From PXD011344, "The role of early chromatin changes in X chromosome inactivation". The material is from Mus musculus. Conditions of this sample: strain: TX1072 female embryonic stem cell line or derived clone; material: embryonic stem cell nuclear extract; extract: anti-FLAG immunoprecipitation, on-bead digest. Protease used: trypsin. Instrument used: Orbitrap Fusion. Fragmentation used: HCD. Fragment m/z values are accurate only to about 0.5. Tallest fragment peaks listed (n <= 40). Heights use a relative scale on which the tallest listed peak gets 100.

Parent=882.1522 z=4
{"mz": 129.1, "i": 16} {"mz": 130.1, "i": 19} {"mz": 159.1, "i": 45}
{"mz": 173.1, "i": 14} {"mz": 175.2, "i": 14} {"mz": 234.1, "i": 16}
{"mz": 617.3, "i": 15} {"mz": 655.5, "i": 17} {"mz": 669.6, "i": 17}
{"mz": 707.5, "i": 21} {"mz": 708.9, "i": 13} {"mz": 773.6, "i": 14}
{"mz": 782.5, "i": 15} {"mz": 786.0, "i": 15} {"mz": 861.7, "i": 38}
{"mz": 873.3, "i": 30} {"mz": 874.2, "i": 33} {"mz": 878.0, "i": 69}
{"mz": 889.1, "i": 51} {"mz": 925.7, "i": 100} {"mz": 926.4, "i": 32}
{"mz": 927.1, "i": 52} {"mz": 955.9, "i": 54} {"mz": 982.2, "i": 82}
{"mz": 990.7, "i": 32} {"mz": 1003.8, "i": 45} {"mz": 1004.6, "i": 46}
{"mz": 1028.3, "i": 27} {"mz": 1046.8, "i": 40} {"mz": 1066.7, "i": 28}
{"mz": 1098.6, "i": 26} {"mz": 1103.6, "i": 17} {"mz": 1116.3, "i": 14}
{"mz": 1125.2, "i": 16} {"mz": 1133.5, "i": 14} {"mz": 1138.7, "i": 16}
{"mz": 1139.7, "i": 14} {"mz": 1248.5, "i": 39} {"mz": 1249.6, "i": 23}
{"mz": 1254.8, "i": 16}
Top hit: RLSEN(deam)NCSLDDWEIGAGHLSSSAFNSEKNESK [outside chance]; alternatively RLSENN(deam)CSLDDWEIGAGHLSSSAFNSEKNESK [outside chance]
Precursor neutral mass: 3524.580 Da
Fragment annotation (first sequence):
m/z 129.1: a1 or y1-18
m/z 130.1: y1-17
m/z 159.1: Imm-W
m/z 234.1: y2
m/z 617.3: y18^3+
m/z 782.5: b13^2+
m/z 861.7: y16^2+
m/z 878.0: precursor-18^4+
m/z 925.7: y18^2+
m/z 982.2: y19^2+
m/z 1046.8: y20^2+
m/z 1098.6: b30^3+
m/z 1133.5: b10
m/z 1248.5: b11
m/z 1249.6: b11 M+1
m/z 1254.8: y23^2+